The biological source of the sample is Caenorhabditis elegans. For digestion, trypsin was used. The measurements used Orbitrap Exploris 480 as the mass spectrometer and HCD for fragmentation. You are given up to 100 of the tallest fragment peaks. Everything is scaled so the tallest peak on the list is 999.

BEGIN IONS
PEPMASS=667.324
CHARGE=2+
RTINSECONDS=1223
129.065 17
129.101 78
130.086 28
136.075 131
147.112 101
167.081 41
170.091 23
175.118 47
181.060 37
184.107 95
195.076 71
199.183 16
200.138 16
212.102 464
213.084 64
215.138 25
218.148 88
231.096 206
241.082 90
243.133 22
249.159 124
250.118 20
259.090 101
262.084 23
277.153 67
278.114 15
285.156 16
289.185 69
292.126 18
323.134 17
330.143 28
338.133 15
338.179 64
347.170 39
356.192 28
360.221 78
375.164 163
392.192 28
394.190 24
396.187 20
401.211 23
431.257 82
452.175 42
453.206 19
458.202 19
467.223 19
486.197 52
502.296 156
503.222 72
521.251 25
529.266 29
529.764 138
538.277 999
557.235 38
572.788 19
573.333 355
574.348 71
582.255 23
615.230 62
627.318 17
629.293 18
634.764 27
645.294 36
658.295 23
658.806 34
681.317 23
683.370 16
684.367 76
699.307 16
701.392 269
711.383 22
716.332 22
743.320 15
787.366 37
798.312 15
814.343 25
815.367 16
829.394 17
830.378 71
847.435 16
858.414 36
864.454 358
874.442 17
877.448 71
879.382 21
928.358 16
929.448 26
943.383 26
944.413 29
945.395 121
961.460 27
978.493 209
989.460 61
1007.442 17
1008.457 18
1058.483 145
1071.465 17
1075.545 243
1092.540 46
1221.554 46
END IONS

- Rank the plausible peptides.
  EEPNYQAAAAAAK (very high, 99%)

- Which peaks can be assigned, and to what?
  y1-H2O (129.101), y1-NH3 (130.086), Y immonium (136.075), y1 (147.112), int(PN-CO) (184.107), y2-H2O (200.138), int(PN) (212.102), y2 (218.148), a2 (231.096), b2-H2O (241.082), int(NY-CO) (250.118), b2 (259.090), int(NY) (278.114), int(AAAA) (285.156), y3 (289.185), int(YQ) (292.126), b3-H2O (338.133), y4 (360.221), int(PNY) (375.164), y5 (431.257), b4-H2O (452.175), y6 (502.296), int(PNYQ) (503.222), y11-NH3(2+) (529.764), y11(2+) (538.277), y7 (573.333), b5-H2O (615.230), int(PNYQAA) (645.294), parent-NH3(2+) (658.806), y8-NH3 (684.367), y8 (701.392), y9 (864.454), y10-NH3 (961.460), y10 (978.493), y11 (1075.545)

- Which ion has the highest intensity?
  What appears at m/z 538.277 is y11(2+), namely the last 11 residues (PNYQAAAAAAK), charge 2+.

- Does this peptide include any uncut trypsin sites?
  None present.